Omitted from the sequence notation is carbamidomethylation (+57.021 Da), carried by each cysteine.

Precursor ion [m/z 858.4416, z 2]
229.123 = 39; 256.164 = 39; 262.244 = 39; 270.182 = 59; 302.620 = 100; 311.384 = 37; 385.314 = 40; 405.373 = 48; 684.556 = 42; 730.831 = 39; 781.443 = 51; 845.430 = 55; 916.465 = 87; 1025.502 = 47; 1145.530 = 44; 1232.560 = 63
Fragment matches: 845.430 (y8), 916.465 (y9 +A), 1145.530 (y12 +GGD), 1232.560 (y13 +S), 270.182 (b3 +IGV), 256.164 (GVV internal)
Candidate: IGVLTSGGDAPGM[+15.9949]NGVVR
Certainty: 90%
Elemental formula: C71H122N22O25S
Error: +0.8 ppm
Backbone bonds with an ion: 5 of 17
Measured neutral mass: 1714.869 Da

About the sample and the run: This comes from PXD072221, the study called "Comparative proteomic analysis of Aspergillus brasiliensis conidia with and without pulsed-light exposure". Sample from Aspergillus brasiliensis CBS 101740. Sample details: strain: CBS 101740; material: conidia; treatment: untreated control; dose: 0 J/cm2. Digestion of the proteins employed trypsin. Instrument: Q Exactive HF.